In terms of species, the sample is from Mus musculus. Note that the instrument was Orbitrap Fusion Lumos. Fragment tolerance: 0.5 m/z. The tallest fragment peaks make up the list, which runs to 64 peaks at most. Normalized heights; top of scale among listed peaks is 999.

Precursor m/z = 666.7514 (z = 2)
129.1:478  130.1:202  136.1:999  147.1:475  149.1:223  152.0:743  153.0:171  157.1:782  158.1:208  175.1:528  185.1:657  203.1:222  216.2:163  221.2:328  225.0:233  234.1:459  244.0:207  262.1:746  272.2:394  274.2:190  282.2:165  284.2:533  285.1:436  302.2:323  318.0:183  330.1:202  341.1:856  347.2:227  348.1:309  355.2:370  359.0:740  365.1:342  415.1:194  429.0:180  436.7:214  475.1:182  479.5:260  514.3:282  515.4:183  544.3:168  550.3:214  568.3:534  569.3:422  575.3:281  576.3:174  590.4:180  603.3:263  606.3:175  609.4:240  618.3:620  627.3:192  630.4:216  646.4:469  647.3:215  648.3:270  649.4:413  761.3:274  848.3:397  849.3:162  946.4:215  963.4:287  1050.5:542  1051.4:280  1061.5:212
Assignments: y1 at 175.1; y2 at 262.1; y4 at 544.3; y8 at 946.4; y9 at 1061.5; b2 at 185.1; b3 at 272.2; y5-H3PO4 at 575.3; y6-H3PO4 at 646.4; y7-H3PO4 at 761.3; y8-H3PO4 at 848.3; y9-H3PO4 at 963.4; y10-H3PO4 at 1050.5; a2 or y1-H2O at 157.1; a3 or y2-H2O at 244.0; y6-H3PO4 isotope at 647.3; y8-H3PO4 isotope at 849.3; y10-H3PO4 isotope at 1051.4
Potential peptides: {"LASDSDAES(ph)DSR": "fairly high", "LASDSDAESDS(ph)R": "very low"}
The doubt is over which residue is modified.
Modified residues: phosphorylation on S9; Elemental formula: C47H78N15O28P; Calculated monoisotopic mass: 1331.4878 Da; Precursor mass error: +0.3 ppm; Bonds covered: 6 of 11; Protein: MAP kinase-activating death domain protein (Madd, Q80U28); Protein's organism: Mus musculus; Precursor neutral mass: 1331.488 Da; Order not fixed by the main ion series: L1-A2, S5-E8, S9-D10